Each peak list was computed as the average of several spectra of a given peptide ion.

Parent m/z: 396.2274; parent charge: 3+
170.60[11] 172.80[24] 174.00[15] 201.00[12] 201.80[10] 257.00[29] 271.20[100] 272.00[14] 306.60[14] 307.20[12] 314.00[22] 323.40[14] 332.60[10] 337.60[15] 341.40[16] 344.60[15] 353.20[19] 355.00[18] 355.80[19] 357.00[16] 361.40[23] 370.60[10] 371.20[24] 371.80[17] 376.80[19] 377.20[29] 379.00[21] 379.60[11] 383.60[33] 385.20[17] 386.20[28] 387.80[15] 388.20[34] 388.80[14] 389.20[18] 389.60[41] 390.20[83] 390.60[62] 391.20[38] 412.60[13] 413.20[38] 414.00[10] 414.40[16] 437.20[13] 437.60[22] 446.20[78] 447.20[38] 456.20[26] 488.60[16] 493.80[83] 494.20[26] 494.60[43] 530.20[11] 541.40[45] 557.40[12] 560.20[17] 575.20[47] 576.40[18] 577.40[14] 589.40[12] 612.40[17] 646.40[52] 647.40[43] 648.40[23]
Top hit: SLLVQAEGIEK - 99%
Formula: C52H91N13O18 | Matched intensity: 37% | Backbone bonds with an ion: 6 of 10
Matched peaks:
m/z 201.00: b2+
m/z 271.20: b5++
m/z 371.20: b7++ or y3-H2O+
m/z 388.20: y7++
m/z 390.20: parent-H2O+++
m/z 413.20: b4+
m/z 437.20: y8++
m/z 446.20: y4+
m/z 493.80: y9++
m/z 541.40: b5+
m/z 575.20: y5+
m/z 612.40: b6+
m/z 646.40: y6+

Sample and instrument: Material from Danio rerio was analysed. The fragmentation method was CID. Fragment m/z values are accurate only to about 0.5.